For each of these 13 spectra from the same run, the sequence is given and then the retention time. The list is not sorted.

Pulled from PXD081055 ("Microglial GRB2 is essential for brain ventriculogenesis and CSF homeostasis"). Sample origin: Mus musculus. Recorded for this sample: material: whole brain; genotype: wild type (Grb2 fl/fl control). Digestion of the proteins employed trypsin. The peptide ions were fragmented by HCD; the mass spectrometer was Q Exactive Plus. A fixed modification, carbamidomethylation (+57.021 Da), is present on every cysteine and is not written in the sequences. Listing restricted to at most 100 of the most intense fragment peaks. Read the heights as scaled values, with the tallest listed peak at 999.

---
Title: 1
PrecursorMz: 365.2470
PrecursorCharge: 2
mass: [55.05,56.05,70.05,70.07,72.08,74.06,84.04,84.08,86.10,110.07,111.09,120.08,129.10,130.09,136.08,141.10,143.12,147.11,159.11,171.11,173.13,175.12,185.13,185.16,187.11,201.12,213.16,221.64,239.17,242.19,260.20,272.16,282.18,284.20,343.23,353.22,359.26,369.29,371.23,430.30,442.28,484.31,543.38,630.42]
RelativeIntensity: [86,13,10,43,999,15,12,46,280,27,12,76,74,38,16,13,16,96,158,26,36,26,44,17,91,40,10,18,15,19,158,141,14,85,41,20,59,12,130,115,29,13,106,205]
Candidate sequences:
1. VSIAVIK, near certain, 99%
Peak labels:
147.11	y1
260.20	y2
359.26	y3
430.30	y4
543.38	y5
630.42	y6
187.11	b2
371.23	b4
129.10	y1-18
130.09	y1-17
242.19	y2-18
282.18	b3-18
353.22	b4-18
159.11	a2
343.23	a4
143.12	internal-AV-28
171.11	internal-AV
173.13	internal-SI-28
185.13	internal-IA
185.16	internal-VI-28
201.12	internal-SI
213.16	internal-VI
272.16	internal-SIA
284.20	internal-IAV
72.08	V immonium
84.08	K-17 immonium
86.10	L/I immonium
tR = 61.3 min

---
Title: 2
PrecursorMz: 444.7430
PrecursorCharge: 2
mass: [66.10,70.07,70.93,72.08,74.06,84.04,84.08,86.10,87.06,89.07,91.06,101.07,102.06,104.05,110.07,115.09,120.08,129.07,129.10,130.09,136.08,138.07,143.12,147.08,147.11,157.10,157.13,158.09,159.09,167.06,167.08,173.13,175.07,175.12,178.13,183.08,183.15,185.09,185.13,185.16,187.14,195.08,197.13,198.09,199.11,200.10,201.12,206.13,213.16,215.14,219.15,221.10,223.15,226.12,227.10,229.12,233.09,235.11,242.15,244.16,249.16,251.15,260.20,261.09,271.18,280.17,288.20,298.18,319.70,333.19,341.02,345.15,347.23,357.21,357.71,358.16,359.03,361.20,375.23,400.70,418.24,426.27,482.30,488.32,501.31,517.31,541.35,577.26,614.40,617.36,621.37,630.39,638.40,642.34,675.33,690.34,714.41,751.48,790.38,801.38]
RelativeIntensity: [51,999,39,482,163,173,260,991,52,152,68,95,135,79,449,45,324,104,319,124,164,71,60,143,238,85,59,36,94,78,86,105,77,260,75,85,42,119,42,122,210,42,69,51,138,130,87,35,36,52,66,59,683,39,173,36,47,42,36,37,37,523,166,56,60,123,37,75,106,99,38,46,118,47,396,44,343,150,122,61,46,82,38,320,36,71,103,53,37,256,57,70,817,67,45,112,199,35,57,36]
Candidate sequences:
1. SSPEISLR, near certain, 99%
Peak labels:
175.12	y1
288.20	y2
375.23	y3
488.32	y4
617.36	y5
714.41	y6
357.71	y6^2
175.07	b2
158.09	y1-17
271.18	y2-17
147.08	a2
70.07	P immonium
84.04	E-18 immonium
86.10	L/I immonium
102.06	E immonium
tR = 47.1 min

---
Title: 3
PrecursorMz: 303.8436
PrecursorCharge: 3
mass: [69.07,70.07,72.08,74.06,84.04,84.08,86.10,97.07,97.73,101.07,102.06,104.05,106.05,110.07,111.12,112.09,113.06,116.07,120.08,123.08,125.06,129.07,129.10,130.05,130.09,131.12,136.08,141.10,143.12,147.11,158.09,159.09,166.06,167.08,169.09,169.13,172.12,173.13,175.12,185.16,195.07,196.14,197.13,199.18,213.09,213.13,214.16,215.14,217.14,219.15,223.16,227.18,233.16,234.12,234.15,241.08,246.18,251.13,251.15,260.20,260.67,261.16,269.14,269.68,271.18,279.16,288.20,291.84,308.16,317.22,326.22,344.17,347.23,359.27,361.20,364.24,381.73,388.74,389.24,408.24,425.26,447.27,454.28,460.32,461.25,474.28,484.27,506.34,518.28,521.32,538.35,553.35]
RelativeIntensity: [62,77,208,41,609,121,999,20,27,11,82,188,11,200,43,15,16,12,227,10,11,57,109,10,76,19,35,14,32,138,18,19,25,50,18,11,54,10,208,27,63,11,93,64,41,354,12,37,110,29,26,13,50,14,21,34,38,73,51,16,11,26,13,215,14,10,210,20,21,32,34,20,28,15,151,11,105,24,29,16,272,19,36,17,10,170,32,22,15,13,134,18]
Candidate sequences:
1. EEILHLR, near certain, 99%
Peak labels:
175.12	y1
288.20	y2
425.26	y3
213.13	y3^2
538.35	y4
269.68	y4^2
326.22	y5^2
158.09	y1-17
271.18	y2-17
408.24	y3-17
521.32	y4-17
381.73	y6-18^2
241.08	b2-18
102.06	a1
199.18	internal-IL-28
223.16	internal-LH-28
227.18	internal-IL
251.15	internal-LH
364.24	internal-ILH
84.04	E-18 immonium
86.10	L/I immonium
110.07	H immonium
112.09	R-17 immonium
tR = 53.5 min

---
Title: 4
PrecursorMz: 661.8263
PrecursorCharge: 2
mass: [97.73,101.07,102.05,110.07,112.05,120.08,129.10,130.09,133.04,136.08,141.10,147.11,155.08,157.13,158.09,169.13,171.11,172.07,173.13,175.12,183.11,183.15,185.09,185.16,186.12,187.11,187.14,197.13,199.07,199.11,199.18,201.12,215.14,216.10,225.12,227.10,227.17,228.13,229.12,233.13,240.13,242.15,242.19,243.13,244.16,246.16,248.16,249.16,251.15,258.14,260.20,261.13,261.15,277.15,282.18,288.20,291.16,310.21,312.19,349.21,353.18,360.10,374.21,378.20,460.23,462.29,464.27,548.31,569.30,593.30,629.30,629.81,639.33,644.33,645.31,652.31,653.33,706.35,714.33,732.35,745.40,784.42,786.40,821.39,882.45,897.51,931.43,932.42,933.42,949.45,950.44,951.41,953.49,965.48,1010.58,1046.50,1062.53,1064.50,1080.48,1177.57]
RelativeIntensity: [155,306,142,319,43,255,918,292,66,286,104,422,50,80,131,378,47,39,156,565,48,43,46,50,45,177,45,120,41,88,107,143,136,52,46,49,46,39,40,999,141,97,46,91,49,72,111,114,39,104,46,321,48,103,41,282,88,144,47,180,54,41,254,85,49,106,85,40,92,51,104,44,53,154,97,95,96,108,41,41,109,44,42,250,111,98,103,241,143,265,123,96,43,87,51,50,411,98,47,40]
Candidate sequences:
1. M(ox)ILQDEDITTK, near certain, 99%
Peak labels:
147.11	y1
248.16	y2
349.21	y3
462.29	y4
706.35	y6
821.39	y7
949.45	y8
1062.53	y9
261.13	b2
374.21	b3
129.10	y1-18
130.09	y1-17
931.43	y8-18
932.42	y8-17
197.13	b2-64
310.21	b3-64
233.13	a2
360.10	internal-DED
101.07	Q immonium
102.05	E immonium
tR = 56.6 min

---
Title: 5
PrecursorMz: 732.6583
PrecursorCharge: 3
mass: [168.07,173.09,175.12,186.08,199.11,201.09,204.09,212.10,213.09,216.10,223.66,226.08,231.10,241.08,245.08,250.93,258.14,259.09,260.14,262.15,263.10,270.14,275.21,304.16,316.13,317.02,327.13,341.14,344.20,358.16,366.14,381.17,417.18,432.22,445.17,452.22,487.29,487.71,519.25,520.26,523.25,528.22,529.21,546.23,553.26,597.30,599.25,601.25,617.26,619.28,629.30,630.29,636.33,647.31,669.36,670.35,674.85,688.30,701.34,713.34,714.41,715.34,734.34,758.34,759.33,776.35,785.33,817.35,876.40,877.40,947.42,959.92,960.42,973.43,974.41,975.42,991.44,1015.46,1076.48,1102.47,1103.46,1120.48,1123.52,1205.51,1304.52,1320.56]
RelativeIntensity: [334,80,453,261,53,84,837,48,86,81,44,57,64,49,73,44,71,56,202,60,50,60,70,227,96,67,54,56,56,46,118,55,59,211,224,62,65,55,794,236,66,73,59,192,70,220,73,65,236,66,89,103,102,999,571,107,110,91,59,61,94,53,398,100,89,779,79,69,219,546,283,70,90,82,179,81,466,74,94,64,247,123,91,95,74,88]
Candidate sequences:
1. MKPAM(ox)ETAAEENTEQSQER, very likely, 95%
Peak labels:
175.12	y1
304.16	y2
432.22	y3
519.25	y4
647.31	y5
776.35	y6
877.40	y7
991.44	y8
1120.48	y9
1320.56	y11
260.14	b2
876.40	b8
947.42	b9
1076.48	b10
1205.51	b11
629.30	y5-18
630.29	y5-17
758.34	y6-18
759.33	y6-17
973.43	y8-18
974.41	y8-17
487.71	y8-17^2
1102.47	y9-18
1103.46	y9-17
173.09	internal-TA
201.09	internal-AE
213.09	internal-ET-18
216.10	internal-NT
231.10	internal-ET
241.08	internal-EE-18
259.09	internal-EE
316.13	internal-PAM(ox)
445.17	internal-PAM(ox)E
546.23	internal-PAM(ox)ET
617.26	internal-PAM(ox)ETA
tR = 21.3 min

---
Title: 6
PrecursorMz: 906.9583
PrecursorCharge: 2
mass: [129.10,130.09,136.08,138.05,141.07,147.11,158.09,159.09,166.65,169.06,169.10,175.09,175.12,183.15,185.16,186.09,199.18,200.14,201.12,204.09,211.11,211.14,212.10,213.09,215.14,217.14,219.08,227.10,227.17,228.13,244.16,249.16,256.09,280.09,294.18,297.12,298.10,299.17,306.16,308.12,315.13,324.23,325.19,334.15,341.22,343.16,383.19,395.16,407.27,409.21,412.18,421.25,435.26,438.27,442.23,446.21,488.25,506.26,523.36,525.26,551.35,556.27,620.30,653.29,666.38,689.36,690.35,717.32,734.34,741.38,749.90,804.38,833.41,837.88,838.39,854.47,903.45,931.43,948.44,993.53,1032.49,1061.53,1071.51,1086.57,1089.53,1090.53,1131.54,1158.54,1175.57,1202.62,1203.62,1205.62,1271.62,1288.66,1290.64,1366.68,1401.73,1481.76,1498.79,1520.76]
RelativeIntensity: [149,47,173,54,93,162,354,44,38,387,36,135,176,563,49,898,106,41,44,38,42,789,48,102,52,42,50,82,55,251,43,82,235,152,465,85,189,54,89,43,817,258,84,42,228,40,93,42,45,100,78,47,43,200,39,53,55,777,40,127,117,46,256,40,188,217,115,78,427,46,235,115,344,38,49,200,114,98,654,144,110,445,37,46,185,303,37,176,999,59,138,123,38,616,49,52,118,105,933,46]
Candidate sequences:
1. NAEPLINLDVNNPDFK, near certain, 99%
Peak labels:
147.11	y1
294.18	y2
409.21	y3
506.26	y4
620.30	y5
734.34	y6
833.41	y7
948.44	y8
1061.53	y9
1175.57	y10
1288.66	y11
1401.73	y12
1498.79	y13
749.90	y13^2
186.09	b2
315.13	b3
412.18	b4
525.26	b5
129.10	y1-18
130.09	y1-17
488.25	y4-18
717.32	y6-17
1158.54	y10-17
1271.62	y11-17
1481.76	y13-17
741.38	y13-17^2
169.06	b2-17
297.12	b3-18
298.10	b3-17
395.16	b4-17
1290.64	b12-17
158.09	a2
183.15	internal-PL-28
199.18	internal-LI-28
200.14	internal-IN-28
211.14	internal-PL
212.10	internal-NP
213.09	internal-PD
227.10	internal-EP
227.17	internal-LI
228.13	internal-IN
324.23	internal-PLI
341.22	internal-LIN
343.16	internal-NLD
438.27	internal-PLIN
442.23	internal-NLDV
551.35	internal-PLINL
666.38	internal-PLINLD
tR = 114.6 min

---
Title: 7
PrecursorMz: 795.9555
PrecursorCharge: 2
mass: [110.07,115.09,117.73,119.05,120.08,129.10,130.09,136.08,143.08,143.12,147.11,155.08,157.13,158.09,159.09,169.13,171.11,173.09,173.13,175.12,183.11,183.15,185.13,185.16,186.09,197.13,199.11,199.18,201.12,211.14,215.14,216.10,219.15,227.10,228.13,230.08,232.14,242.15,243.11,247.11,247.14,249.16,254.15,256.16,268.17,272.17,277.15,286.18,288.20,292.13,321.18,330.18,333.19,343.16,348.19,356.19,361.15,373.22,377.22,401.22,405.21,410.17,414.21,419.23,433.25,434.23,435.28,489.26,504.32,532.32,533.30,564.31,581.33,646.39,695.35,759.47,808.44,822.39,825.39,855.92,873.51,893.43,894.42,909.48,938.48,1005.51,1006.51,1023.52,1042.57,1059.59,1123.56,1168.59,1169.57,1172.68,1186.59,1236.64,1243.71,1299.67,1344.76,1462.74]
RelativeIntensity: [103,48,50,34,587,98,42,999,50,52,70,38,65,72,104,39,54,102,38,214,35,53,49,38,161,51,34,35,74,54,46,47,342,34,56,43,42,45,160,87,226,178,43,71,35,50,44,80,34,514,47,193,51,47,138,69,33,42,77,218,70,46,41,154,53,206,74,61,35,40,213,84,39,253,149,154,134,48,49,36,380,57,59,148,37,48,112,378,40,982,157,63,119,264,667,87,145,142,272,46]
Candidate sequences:
1. FVTAIWNLLVTTGR, near certain, 99%
Peak labels:
175.12	y1
232.14	y2
333.19	y3
434.23	y4
533.30	y5
646.39	y6
759.47	y7
873.51	y8
1059.59	y9
1172.68	y10
1243.71	y11
1344.76	y12
247.14	b2
348.19	b3
419.23	b4
158.09	y1-17
1042.57	y9-17
330.18	b3-18
401.22	b4-18
219.15	a2
155.08	internal-TA-18
157.13	internal-AI-28
173.09	internal-TA
173.13	internal-VT-28
183.11	internal-VT-18
185.13	internal-AI
201.12	internal-VT
228.13	internal-NL
268.17	internal-TAI-18
286.18	internal-TAI
414.21	internal-IWN
120.08	F immonium
159.09	W immonium
tR = 159.7 min

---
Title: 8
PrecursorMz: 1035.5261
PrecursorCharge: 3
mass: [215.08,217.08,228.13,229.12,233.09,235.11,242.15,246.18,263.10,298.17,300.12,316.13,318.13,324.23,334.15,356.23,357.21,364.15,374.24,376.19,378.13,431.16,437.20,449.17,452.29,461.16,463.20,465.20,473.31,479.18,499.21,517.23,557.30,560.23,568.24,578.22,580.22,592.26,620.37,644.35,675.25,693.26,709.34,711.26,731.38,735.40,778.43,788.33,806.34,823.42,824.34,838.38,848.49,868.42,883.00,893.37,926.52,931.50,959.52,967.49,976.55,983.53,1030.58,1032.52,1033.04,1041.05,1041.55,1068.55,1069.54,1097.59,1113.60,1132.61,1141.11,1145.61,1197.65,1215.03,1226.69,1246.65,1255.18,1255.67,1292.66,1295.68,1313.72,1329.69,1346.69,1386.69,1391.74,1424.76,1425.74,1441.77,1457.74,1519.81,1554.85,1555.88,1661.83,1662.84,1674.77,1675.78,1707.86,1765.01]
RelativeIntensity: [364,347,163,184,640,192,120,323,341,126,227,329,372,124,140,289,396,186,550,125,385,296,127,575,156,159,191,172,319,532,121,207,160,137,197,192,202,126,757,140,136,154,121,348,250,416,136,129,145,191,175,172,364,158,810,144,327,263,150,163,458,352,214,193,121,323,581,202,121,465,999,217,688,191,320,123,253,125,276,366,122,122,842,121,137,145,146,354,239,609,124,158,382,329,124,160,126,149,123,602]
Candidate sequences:
1. MTTDFDLSLDNSPLLQSIHQLDFVQVK, near certain, 99%
Peak labels:
246.18	y2
374.24	y3
473.31	y4
620.37	y5
735.40	y6
848.49	y7
976.55	y8
1113.60	y9
557.30	y9^2
1226.69	y10
1313.72	y11
1441.77	y12
1554.85	y13
1765.01	y15
883.00	y15^2
926.52	y16^2
983.53	y17^2
1041.05	y18^2
1097.59	y19^2
1141.11	y20^2
1197.65	y21^2
1255.18	y22^2
233.09	b2
449.17	b4
711.26	b6
824.34	b7
356.23	y3-18
357.21	y3-17
959.52	y8-17
1424.76	y12-17
1132.61	y20-17^2
1246.65	y22-17^2
215.08	b2-18
316.13	b3-18
431.16	b4-18
578.22	b5-18
693.26	b6-18
806.34	b7-18
893.37	b8-18
217.08	internal-TD
228.13	internal-VQ
229.12	internal-DL
235.11	internal-DF-28
242.15	internal-LQ
263.10	internal-DF
298.17	internal-SPL
300.12	internal-TTD-18
318.13	internal-TTD
324.23	internal-PLL
364.15	internal-TDF
376.19	internal-FDL
378.13	internal-DFD
452.29	internal-PLLQ
465.20	internal-TTDF
479.18	internal-TDFD
1041.55	y18^2 iso1
tR = 161.1 min

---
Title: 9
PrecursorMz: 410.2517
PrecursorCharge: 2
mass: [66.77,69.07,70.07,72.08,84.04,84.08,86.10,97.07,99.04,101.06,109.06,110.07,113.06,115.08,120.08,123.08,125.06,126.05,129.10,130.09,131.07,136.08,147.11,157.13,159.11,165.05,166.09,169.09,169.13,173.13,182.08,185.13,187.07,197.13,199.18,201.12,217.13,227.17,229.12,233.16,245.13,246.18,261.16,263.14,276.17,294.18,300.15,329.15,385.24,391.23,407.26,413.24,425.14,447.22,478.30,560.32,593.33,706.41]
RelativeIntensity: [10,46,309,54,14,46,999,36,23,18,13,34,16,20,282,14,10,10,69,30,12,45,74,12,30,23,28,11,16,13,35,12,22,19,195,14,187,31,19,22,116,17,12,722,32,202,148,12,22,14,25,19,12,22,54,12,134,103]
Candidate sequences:
1. ILDAIFK, near certain, 99%
Peak labels:
147.11	y1
294.18	y2
407.26	y3
478.30	y4
593.33	y5
706.41	y6
227.17	b2
413.24	b4
129.10	y1-18
130.09	y1-17
276.17	y2-18
199.18	a2
385.24	a4
157.13	internal-AI-28
185.13	internal-AI
187.07	internal-DA
201.12	internal-LD-28
229.12	internal-LD
233.16	internal-IF-28
261.16	internal-IF
300.15	internal-LDA
447.22	internal-DAIF
84.08	K-17 immonium
86.10	L/I immonium
120.08	F immonium
tR = 97.2 min

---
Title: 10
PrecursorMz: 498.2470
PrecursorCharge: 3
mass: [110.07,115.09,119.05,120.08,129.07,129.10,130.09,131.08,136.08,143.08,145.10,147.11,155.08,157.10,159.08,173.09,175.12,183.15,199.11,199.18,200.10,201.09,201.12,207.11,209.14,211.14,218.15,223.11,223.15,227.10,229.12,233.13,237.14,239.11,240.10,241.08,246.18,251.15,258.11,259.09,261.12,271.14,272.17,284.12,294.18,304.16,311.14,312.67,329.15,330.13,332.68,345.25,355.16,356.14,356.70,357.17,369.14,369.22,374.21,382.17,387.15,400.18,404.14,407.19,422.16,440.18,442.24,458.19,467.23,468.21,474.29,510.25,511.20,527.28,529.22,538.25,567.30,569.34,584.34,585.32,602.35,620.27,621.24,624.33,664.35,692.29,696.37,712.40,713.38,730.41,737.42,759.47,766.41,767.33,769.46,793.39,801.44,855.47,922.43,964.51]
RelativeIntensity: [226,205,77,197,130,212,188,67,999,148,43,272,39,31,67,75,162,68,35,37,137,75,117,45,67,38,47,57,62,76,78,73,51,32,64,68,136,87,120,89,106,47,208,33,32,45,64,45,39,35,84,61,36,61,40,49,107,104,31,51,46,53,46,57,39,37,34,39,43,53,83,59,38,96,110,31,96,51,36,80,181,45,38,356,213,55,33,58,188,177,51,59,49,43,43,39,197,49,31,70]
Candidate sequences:
1. AAGAEEYAQQEVVK, near certain, 99%
Peak labels:
147.11	y1
246.18	y2
345.25	y3
474.29	y4
602.35	y5
730.41	y6
801.44	y7
964.51	y8
143.08	b2
200.10	b3
271.14	b4
400.18	b5
529.22	b6
692.29	b7
129.10	y1-18
130.09	y1-17
584.34	y5-18
585.32	y5-17
712.40	y6-18
713.38	y6-17
356.70	y6-18^2
382.17	b5-18
115.09	a2
240.10	internal-GAE-18
258.11	internal-GAE
329.15	internal-AGAE
357.17	internal-QEV
387.15	internal-GAEE
136.08	Y immonium
tR = 48.6 min

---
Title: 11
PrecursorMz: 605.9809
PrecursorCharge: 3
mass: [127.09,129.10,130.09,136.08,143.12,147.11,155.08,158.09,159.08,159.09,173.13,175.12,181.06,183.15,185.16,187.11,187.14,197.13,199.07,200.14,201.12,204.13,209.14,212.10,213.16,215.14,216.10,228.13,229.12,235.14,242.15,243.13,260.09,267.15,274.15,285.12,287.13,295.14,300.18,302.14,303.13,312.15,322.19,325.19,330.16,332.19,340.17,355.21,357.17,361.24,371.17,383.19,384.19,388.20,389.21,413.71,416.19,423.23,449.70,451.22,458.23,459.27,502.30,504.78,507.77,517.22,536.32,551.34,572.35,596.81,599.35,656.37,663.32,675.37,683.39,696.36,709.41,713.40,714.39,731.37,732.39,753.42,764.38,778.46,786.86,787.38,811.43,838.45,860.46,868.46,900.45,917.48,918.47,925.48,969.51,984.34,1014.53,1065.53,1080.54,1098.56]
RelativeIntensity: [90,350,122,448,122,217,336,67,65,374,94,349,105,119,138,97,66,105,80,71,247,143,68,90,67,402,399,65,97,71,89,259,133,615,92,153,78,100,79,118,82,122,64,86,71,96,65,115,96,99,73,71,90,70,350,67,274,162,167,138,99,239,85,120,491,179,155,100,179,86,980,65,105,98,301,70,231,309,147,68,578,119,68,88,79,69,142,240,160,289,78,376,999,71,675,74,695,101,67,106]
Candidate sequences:
1. SQSVDITAPGFNPLGGAGK, near certain, 99%
Peak labels:
147.11	y1
204.13	y2
332.19	y4
389.21	y5
502.30	y6
599.35	y7
300.18	y7^2
713.40	y8
860.46	y9
917.48	y10
1014.53	y11
507.77	y11^2
216.10	b2
303.13	b3
517.22	b5
129.10	y1-18
130.09	y1-17
187.11	y2-17
900.45	y10-17
199.07	b2-17
285.12	b3-18
384.19	b4-18
228.13	internal-LGG
302.14	internal-SVD
312.15	internal-DIT-18
325.19	internal-NPL
330.16	internal-DIT
416.19	internal-PGFN
Probably mixed in: LETGQFLTFR (2+), giving y1 175.12, b2 243.13, y2 322.19, y3 423.23, y5 683.39, y7 868.46, y8 969.51, y9 1098.56
tR = 105.7 min

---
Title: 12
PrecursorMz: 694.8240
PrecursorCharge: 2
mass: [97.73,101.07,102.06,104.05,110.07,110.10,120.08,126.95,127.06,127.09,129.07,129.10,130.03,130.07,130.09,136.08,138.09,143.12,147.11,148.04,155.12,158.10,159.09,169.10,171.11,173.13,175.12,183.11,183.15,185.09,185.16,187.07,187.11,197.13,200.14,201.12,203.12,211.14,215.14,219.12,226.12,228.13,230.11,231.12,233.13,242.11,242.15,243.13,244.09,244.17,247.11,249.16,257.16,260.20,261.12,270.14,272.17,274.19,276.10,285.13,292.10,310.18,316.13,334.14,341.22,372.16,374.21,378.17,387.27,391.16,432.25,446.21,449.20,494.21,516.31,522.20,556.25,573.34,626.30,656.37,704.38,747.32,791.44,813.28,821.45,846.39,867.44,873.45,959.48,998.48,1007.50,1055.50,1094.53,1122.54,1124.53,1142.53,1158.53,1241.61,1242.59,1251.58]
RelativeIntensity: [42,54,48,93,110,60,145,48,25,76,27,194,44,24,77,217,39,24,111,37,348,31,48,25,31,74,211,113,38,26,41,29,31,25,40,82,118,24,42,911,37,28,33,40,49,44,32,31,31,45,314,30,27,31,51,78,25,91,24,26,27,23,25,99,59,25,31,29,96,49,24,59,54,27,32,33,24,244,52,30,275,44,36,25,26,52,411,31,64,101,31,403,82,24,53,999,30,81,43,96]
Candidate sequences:
1. M(ox)VSGMYMGELVR, near certain, 99%
Peak labels:
175.12	y1
274.19	y2
387.27	y3
516.31	y4
573.34	y5
704.38	y6
867.44	y7
998.48	y8
1055.50	y9
1142.53	y10
1241.61	y11
247.11	b2
334.14	b3
391.16	b4
522.20	b5
257.16	y2-17
1124.53	y10-18
183.11	b2-64
270.14	b3-64
316.13	b3-18
219.12	a2
494.21	a5
169.10	internal-VS-18
187.07	internal-GE
187.11	internal-VS
215.14	internal-EL-28
243.13	internal-EL
276.10	internal-SGM
102.06	E immonium
104.05	M immonium
136.08	Y immonium
tR = 92.2 min

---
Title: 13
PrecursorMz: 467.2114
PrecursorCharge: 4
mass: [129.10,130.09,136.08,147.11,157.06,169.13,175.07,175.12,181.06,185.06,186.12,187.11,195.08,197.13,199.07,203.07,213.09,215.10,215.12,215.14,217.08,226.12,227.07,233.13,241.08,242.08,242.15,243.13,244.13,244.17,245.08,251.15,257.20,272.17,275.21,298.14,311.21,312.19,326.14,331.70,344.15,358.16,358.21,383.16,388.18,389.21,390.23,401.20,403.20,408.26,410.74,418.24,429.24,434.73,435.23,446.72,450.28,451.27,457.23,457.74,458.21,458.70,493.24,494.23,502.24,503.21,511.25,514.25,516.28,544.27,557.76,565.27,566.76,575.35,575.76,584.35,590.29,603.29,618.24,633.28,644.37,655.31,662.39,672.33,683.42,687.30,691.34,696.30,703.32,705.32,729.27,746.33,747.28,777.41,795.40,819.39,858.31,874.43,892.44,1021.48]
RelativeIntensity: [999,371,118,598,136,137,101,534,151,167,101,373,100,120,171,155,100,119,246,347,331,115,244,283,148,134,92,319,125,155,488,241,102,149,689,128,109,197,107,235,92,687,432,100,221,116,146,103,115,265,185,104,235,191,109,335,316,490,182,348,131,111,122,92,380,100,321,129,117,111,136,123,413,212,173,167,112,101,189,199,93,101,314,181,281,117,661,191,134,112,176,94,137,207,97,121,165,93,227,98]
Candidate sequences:
1. IEDVGSDEEDDSGKDKK, near certain, 99%
Peak labels:
147.11	y1
275.21	y2
390.23	y3
575.35	y5
662.39	y6
331.70	y6^2
777.41	y7
389.21	y7^2
892.44	y8
446.72	y8^2
1021.48	y9
511.25	y9^2
575.76	y10^2
633.28	y11^2
243.13	b2
358.16	b3
457.23	b4
514.25	b5
129.10	y1-18
130.09	y1-17
257.20	y2-18
187.11	y3-17^2
644.37	y6-18
874.43	y8-18
502.24	y9-18^2
566.76	y10-18^2
696.30	y13-18^2
215.14	a2
429.24	a4
226.12	internal-VGS-18
244.13	internal-VGS
326.14	internal-EDV-18
344.15	internal-EDV
388.18	internal-DSGK
tR = 17.7 min